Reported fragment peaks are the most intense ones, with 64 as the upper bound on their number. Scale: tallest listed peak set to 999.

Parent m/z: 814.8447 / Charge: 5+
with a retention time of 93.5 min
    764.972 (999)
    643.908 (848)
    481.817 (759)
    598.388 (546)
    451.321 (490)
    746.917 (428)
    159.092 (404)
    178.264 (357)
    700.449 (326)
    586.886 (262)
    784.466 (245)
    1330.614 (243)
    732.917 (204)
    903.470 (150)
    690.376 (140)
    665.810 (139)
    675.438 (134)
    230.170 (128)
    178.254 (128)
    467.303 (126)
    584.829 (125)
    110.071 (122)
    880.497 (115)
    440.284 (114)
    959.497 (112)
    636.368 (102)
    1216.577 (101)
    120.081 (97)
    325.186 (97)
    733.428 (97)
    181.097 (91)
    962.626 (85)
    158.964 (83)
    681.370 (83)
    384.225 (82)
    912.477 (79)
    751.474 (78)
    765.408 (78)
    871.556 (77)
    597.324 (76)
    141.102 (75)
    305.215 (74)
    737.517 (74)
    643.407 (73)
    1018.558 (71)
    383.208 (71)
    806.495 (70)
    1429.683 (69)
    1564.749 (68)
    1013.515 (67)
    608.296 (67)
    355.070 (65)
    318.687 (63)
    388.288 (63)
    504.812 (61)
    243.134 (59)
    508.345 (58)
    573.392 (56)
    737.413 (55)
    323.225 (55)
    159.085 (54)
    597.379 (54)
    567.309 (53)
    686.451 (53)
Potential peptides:
1) ELK[+304.2071]PVHC[+57.0215]GPGIPAVFEYSVHGEPAPTVLWFK[+304.2071] (0.99)
Elemental formula: C180[13C]14H291N41[15N]4O48S
Intensity explained: 35%
Backbone bonds with an ion: 14 of 30
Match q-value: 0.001
Protein's organism: Mus musculus
Measured neutral mass: 4069.187 Da
Peak annotations:
110.071 → immonium H
120.081 → immonium F
159.092 → immonium W
243.134 → b2
305.215 → intact tag
325.186 → int. GPGI
384.225 → y3-NH3(2+)
451.321 → y1
504.812 → b6(2+)
584.829 → b7(2+)
598.388 → y2
675.438 → b3
681.370 → b10-H2O(2+)
690.376 → b10(2+)
746.917 → b11(2+)
784.466 → y3
871.556 → b5
880.497 → b14(2+)
903.470 → b22(3+)
959.497 → b24(3+)
1018.558 → b16(2+)

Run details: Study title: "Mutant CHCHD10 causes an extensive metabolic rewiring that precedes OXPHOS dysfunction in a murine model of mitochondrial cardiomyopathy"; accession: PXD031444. The sample analysed here came from Mus musculus. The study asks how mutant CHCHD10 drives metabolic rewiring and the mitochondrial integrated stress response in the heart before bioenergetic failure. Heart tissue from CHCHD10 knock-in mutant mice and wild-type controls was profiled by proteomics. Conditions of this sample: material: heart. Digestion was done with trypsin. Fragmentation by HCD; spectra measured on Orbitrap Fusion Lumos.